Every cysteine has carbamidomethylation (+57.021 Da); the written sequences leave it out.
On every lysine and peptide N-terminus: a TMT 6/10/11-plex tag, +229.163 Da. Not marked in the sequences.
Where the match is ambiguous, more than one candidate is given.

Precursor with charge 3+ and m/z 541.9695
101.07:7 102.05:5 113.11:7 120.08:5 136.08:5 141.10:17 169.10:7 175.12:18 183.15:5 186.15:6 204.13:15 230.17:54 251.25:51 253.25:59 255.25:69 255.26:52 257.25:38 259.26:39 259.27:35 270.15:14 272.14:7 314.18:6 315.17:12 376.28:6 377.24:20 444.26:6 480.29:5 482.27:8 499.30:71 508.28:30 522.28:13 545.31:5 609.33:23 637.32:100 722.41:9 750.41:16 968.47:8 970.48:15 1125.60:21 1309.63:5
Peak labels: imm. E at 102.05 | imm. Y at 136.08 | y1 at 175.12 | whole tag at 230.17 | y2-NH3 at 272.14 | y4-NH3 at 482.27 | y4 at 499.30 | b2 at 522.28 | b5 at 1125.60
Candidates, best first:
1) YEMKDPLNR, probability 0.90
PTMs: only the fixed ones
Monoisotopic mass: 1622.8856 Da
Precursor mass error: +0.7 ppm
Bonds covered: 3 of 8
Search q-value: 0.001
Species: Mytilus galloprovincialis

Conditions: The sample was obtained from Mytilus galloprovincialis. The sample: material: oocytes; multiplexed conditions: seawater control, DMSO 1.5 M, ethylene glycol 1.5 M, each cryoprotectant with flash freezing or monitored slow freezing; fraction: 4. The digestion used trypsin. Acquisition was done on LTQ Orbitrap Elite.